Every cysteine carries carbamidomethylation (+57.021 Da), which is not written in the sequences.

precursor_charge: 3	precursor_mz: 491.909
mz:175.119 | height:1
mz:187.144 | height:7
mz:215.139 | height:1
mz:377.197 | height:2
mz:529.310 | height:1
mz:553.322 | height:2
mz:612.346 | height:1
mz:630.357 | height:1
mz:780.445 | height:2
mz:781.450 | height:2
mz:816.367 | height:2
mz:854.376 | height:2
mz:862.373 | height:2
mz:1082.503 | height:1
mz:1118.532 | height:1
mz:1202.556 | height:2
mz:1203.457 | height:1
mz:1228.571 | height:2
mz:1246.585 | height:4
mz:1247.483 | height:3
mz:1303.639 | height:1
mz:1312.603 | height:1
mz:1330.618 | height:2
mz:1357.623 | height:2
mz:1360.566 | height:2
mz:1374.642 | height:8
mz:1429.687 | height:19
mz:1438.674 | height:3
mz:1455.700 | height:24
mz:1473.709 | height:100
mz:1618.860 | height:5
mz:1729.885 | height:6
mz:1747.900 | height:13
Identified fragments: 175.119 is y(1); 529.310 is y(5); 612.346 is y(6)-H2O; 630.357 is y(6); 1118.532 is y(10); 1202.556 is b(11); 1228.571 is y(11)-H2O; 1246.585 is y(11); 1357.623 is y(12)-NH3; 1374.642 is y(12); 1473.709 is parent
Leading candidate: VQQAELHTGSLPR with a calcium ion in place of two protons (+37.947 Da) (unlocalised)
Confidence: toss-up
Precursor neutral mass: 1472.705 Da

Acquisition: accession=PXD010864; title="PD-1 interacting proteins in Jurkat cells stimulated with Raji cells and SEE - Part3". The analysed material came from Homo sapiens. Recorded for this sample: strain: Jurkat T cells with Raji B cells; material: cell lysate; extract: Strep-Tactin affinity purification of PD-1 complexes. Protein cleavage by trypsin. MS/MS acquired on Orbitrap Fusion Lumos. These are deconvoluted peaks, so an ion of higher charge, the precursor included, can appear at its 1+ m/z.